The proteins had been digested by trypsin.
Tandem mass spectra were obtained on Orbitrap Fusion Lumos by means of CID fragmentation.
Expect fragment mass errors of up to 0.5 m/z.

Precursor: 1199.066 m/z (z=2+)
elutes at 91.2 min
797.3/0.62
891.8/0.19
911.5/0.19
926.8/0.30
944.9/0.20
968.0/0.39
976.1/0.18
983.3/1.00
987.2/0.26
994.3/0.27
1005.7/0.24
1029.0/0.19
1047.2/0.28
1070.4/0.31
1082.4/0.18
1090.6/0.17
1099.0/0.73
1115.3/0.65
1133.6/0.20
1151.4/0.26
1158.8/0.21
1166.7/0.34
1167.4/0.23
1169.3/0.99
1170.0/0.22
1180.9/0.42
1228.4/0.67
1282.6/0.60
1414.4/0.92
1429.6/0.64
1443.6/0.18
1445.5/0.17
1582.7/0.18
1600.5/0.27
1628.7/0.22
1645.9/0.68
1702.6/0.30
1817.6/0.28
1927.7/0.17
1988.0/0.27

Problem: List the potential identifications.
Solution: LSGKPTNVSVSVIM[Oxidation]SEGDGIC[Nethylmaleimide]Y - 0.99

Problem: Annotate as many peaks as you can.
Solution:
* 797.3 = b8
* 968.0 = y8
* 983.3 = b10
* 994.3 = b20^2
* 1070.4 = b11 or y19^2
* 1099.0 = y20^2
* 1115.3 = y9
* 1133.6 = y21-H2O^2
* 1151.4 = b12-H2O
* 1169.3 = b12
* 1228.4 = y10
* 1282.6 = b13
* 1414.4 = y12
* 1429.6 = b14
* 1600.5 = y14
* 1628.7 = b16-NH3
* 1645.9 = b16
* 1702.6 = b17
* 1817.6 = b18
* 1988.0 = b20

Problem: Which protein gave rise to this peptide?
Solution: Ig alpha chain C region (P01878), residues 323 to 344; it is shared, with other genes numbering 4.